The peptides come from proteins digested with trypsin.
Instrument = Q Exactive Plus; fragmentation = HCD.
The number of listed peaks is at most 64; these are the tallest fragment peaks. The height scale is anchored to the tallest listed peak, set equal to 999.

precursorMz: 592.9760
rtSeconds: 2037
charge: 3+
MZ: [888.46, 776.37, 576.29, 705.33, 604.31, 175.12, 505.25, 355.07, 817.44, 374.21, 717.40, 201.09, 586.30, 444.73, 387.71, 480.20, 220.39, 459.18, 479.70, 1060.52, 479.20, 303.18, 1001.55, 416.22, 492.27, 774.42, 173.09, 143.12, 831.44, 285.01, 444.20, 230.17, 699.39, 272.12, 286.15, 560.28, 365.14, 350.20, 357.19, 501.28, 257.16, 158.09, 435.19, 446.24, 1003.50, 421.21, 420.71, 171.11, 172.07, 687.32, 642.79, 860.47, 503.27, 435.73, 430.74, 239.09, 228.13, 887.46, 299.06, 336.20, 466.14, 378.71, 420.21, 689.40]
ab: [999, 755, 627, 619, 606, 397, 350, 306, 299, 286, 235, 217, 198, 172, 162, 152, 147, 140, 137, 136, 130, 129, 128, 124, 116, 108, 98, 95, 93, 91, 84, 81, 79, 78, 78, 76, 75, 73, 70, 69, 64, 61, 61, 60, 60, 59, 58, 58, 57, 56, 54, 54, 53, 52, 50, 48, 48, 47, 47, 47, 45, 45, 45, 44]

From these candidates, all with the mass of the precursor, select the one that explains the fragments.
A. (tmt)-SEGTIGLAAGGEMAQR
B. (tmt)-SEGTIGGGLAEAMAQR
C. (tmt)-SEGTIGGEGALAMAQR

The answer is B.

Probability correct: 99%
Labelled peaks:
* 175.12 = y1
* 303.18 = y2
* 374.21 = y3
* 505.25 = y4
* 576.29 = y5
* 705.33 = y6
* 776.37 = y7
* 1003.50 = y10
* 1060.52 = y11
* 446.24 = b2
* 503.27 = b3
* 604.31 = b4
* 717.40 = b5
* 774.42 = b6
* 831.44 = b7
* 888.46 = b8
* 1001.55 = b9
* 158.09 = y1-NH3
* 286.15 = y2-NH3
* 357.19 = y3-NH3
* 687.32 = y6-H2O
* 586.30 = b4-H2O
* 699.39 = b5-H2O
* 689.40 = a5
* 860.47 = a8
* 143.12 = int IG-CO
* 171.11 = int IG
* 172.07 = int GGG
* 173.09 = int AE-CO
* 201.09 = int AE
* 228.13 = int IGG
* 272.12 = int AEA
* 230.17 = tag ion